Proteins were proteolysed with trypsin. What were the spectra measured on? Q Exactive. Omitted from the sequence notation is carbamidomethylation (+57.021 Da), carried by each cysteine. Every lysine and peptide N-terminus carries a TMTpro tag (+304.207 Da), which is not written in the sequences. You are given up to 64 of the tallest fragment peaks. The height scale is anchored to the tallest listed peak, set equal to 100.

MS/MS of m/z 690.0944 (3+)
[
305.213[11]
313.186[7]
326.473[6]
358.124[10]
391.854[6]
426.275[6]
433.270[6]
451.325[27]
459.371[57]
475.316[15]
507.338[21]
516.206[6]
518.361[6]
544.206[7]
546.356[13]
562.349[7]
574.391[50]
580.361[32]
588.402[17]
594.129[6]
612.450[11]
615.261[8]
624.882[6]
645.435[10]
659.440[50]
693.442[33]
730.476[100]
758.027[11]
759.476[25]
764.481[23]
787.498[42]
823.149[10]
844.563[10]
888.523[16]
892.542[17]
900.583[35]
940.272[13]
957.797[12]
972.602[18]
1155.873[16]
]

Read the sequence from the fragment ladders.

The precursor, m/z 690.0944 with charge state 3+, has neutral mass 2067.261 Da.

Here is the y series, read from the C-terminus and starting from water plus a proton (19.018):
y2 580.361: +561.343 = possibly E + K(+304.21) (order not shown)
y3 693.442: +113.081 = L/I
y4 764.481: +71.039 = A
y5 892.542: +128.061 = Q
From the final y ion to the whole peptide (MH+): 1175.73 = a stretch that the mass alone does not identify

b series, N-terminal residue first, counted from a proton (1.007):
b1 433.270: +432.263 = Q with the terminal +304.21
b2 546.356: +113.086 = L/I
b3 659.440: +113.084 = L/I
b4 787.498: +128.058 = Q
b5 900.583: +113.085 = L/I

Between the cleavages of b 900.583 and y 892.542, by the precursor mass: 276.15 = possibly L/I + Y (order not shown)

That gives QLLQL[276.15]QAL[561.343]; these steps do not settle the rest. Each L may be isoleucine.

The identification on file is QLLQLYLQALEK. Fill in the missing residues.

YL weighs 276.147, for the gap of 276.15.
EK[TMTpro] weighs 561.345, for the gap of 561.343.
The peptide's calculated mass is 2067.259 Da.

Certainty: 0.99
Fragment ions:
* 305.213 = whole tag
* 313.186 = internal-LQA
* 433.270 = b1
* 518.361 = a2
* 546.356 = b2
* 562.349 = y2-18
* 580.361 = y2
* 659.440 = b3
* 693.442 = y3
* 764.481 = y4
* 787.498 = b4
* 892.542 = y5
* 900.583 = b5